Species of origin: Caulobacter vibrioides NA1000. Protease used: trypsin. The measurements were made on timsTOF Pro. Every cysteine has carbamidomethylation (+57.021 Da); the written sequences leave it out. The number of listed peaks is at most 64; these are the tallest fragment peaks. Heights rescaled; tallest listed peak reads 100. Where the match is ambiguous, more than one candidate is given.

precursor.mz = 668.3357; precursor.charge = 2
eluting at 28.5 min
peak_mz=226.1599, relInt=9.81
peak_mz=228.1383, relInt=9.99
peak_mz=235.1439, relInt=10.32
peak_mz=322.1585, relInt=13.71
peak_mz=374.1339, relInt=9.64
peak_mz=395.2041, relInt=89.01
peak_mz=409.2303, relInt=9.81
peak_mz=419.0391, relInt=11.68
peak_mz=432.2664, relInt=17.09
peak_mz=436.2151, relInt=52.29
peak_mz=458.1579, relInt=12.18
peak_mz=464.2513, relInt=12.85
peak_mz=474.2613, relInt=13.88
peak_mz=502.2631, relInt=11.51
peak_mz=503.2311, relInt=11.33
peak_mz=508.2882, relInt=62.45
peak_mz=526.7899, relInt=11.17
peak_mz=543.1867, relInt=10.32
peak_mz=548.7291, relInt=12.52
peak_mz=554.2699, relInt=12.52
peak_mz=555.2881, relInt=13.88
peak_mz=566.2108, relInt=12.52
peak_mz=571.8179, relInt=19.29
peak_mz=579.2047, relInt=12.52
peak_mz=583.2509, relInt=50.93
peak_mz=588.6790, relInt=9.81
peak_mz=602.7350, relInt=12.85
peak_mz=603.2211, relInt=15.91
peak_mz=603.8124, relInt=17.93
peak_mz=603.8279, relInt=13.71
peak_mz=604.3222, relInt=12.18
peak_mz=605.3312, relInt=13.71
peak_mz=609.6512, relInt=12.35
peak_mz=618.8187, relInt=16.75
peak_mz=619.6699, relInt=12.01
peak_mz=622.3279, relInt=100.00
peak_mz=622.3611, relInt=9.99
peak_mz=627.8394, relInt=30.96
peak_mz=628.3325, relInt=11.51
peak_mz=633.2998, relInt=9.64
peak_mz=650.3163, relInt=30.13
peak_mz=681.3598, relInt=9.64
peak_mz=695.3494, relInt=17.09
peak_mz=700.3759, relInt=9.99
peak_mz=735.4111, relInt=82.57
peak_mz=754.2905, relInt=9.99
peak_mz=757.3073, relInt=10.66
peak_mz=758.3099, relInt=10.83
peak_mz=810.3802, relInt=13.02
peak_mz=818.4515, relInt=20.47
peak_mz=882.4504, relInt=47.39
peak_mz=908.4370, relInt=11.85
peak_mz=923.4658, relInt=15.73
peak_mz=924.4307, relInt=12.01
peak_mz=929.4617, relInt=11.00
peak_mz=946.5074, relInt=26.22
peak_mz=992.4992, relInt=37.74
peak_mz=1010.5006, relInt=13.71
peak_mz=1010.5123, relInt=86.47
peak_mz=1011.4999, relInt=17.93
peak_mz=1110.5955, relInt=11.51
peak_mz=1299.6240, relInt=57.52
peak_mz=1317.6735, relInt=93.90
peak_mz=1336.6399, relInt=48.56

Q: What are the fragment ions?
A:
mz,ion
395.2041,y3
508.2882,y4
622.3279,y5
735.4111,y6
882.4504,y7
1010.5123,y8
555.2881,y9^2
603.8124,y10^2
818.4515,y7-CH4SO
946.5074,y8-CH4SO
571.8179,y10-CH4SO^2
436.2151,b4-H2O
583.2509,b5-H2O
810.3802,b7-H2O
923.4658,b8-H2O
503.2311,internal QM(ox)IN

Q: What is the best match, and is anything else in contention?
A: EPVQM(ox)INLGYR
Match probability: 0.99
Alternative assignments: none

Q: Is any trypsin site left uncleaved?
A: No missed cleavages.